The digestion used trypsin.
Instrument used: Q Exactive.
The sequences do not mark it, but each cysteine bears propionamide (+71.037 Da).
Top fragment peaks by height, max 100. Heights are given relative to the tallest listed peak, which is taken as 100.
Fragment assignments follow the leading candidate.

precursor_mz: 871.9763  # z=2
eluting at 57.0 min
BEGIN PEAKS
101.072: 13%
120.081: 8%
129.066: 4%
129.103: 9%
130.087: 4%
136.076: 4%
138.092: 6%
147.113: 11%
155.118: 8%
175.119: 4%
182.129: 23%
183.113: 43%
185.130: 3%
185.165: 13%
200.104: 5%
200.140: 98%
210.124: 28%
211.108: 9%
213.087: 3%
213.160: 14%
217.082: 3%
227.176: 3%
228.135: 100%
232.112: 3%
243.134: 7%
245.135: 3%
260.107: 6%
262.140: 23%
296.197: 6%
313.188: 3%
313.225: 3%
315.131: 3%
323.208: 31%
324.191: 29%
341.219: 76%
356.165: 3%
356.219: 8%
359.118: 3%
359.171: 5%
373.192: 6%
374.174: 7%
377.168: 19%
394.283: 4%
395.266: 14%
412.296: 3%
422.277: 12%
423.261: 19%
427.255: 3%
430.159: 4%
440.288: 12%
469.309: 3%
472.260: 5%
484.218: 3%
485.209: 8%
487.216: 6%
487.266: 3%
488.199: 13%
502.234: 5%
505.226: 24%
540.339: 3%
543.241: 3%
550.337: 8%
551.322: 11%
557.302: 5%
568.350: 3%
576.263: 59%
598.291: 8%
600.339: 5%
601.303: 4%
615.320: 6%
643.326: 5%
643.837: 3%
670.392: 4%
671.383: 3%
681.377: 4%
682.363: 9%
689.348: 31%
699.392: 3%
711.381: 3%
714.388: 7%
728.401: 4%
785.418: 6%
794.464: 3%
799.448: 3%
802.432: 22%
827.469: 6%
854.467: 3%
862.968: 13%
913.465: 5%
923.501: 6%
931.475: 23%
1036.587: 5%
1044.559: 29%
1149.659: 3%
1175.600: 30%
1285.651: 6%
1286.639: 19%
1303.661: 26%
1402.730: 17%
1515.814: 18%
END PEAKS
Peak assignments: {"101.072": "a1", "129.103": "y1-H2O", "130.087": "y1-NH3", "147.113": "y1", "185.130": "int(LA)", "185.165": "int(VL-CO)", "200.104": "int(AQ)", "200.140": "a2", "210.124": "b2-H2O", "211.108": "b2-NH3", "213.160": "int(VL)", "227.176": "int(LL)", "228.135": "b2", "232.112": "int(QM-CO)", "243.134": "int(LE)", "260.107": "int(QM)", "262.140": "y2", "313.188": "int(LAQ)", "313.225": "a3", "315.131": "int(AQD)", "323.208": "b3-H2O", "324.191": "b3-NH3", "341.219": "b3", "356.165": "int(MLE-H2O)", "356.219": "int(LEL)", "359.118": "int(QDD)", "373.192": "int(QML)", "374.174": "int(MLE)", "377.168": "y3", "412.296": "a4", "422.277": "b4-H2O", "423.261": "b4-NH3", "427.255": "int(ELLA)", "430.159": "int(AQDD)", "440.288": "b4", "472.260": "int(LVQM)", "487.216": "y4-H2O", "488.199": "y4-NH3", "502.234": "int(QMLE)", "505.226": "y4", "550.337": "b5-H2O", "551.322": "b5-NH3", "568.350": "b5", "576.263": "y5", "643.326": "y11-H2O^2", "681.377": "b6-H2O", "682.363": "b6-NH3", "689.348": "y6", "699.392": "b6", "794.464": "b7-H2O", "802.432": "y7", "862.968": "precursor-H2O^2", "913.465": "y8-H2O", "923.501": "b8-H2O", "931.475": "y8", "1036.587": "b9-H2O", "1044.559": "y9", "1175.600": "y10", "1285.651": "y11-H2O", "1286.639": "y11-NH3", "1303.661": "y11", "1402.730": "y12", "1515.814": "y13"}
Proposed peptide: QVLVQMLELLAQDDK
Confidence: near certain, 99%
Close rivals: none
Precursor error: +5.5 ppm; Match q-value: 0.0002; Residues the ladder does not order: Q1-V2